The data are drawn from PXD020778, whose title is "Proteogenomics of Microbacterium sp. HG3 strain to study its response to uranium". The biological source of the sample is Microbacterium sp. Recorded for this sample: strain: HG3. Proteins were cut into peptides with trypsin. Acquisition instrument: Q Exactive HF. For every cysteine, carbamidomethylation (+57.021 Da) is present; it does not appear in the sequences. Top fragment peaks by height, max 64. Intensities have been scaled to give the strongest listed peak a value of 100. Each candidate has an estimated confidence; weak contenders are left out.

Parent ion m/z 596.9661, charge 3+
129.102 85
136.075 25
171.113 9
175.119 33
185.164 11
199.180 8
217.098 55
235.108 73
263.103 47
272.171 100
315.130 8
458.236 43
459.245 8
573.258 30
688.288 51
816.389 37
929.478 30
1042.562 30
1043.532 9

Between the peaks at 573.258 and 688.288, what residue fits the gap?
A difference of 115.030 is observed; it matches asparagine (N) with deamidation, residue mass 115.027.

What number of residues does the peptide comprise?
16 residues long.

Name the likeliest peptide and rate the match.
FDENAAVILKN(deam)DGEPR [0.99]

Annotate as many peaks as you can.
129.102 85 ?
136.075 25 ?
171.113 9 int(AV)
175.119 33 y1
185.164 11 ?
199.180 8 ?
217.098 55 ?
235.108 73 a2
263.103 47 b2
272.171 100 y2
315.130 8 int(ENA)
458.236 43 y4
459.245 8 ?
573.258 30 y5
688.288 51 y6
816.389 37 y7
929.478 30 ?
1042.562 30 y9
1043.532 9 ?

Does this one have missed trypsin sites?
1, C-terminal to K10.

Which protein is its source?
Large ribosomal subunit protein uL14 (rplN, A0A147EWC1, Microbacterium testaceum), residues 79 to 94; it is shared, with other genes numbering 1.